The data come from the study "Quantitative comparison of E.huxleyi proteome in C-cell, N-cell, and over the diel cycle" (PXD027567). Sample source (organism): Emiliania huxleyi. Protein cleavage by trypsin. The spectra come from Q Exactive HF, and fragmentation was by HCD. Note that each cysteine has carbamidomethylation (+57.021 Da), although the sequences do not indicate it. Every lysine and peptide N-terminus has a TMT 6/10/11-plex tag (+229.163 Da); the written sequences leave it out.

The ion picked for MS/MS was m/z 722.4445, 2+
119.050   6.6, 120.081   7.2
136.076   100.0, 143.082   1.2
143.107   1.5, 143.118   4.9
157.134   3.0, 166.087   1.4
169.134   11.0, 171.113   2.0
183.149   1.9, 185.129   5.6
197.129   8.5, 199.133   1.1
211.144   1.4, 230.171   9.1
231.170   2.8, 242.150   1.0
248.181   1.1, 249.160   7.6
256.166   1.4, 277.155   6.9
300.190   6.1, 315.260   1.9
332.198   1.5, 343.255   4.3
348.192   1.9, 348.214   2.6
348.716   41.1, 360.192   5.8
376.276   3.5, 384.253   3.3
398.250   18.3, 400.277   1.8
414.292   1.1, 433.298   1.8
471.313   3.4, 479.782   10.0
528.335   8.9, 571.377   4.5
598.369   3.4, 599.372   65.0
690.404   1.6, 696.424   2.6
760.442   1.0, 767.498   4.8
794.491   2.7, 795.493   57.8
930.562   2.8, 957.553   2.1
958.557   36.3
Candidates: {"IGAGAPVYLAAVL": 0.99}
Calculated mass: 1442.8700 Da
Bond coverage: 9 of 12
Specificity: one end was not made by the enzyme
Stretches of unproven order: L9-A11, V12-L13
Peak identities: imm Y at 136.076 | b5 at 599.372 | b7 at 795.493 | b8 at 958.557 | internal PV-28 at 169.134 | whole tag at 230.171 | b4 at 528.335 | internal PV at 197.129 | internal YL-28 at 249.160 | internal YL at 277.155 | internal PVY at 360.192 | internal LA at 185.129 | internal AV-28 at 143.118 | a7 at 767.498 | a5 at 571.377 | b1 at 343.255 | b3 at 471.313 | internal LA-28 at 157.134 | y2 at 231.170 | a8 at 930.562 | b6 at 696.424 | internal AV at 171.113 | a1 at 315.260 | internal YLA at 348.192 | b2 at 400.277 | internal LAA at 256.166 | internal AA at 143.082 | internal AAV at 242.150